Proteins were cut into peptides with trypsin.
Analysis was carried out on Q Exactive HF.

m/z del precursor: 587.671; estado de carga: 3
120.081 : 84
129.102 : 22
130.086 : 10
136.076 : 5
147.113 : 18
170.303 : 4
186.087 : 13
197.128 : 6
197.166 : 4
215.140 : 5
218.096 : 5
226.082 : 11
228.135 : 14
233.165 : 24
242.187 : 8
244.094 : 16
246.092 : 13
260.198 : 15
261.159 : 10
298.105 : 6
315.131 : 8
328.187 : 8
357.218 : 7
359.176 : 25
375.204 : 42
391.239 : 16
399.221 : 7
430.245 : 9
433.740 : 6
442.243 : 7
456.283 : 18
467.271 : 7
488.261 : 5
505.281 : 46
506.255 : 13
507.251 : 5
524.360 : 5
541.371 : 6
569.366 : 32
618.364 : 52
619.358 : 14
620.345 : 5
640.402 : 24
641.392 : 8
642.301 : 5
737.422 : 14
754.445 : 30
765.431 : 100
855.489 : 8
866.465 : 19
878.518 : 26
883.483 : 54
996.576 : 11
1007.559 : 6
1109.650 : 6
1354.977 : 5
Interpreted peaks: no ion series assigned
Interpretation: unidentified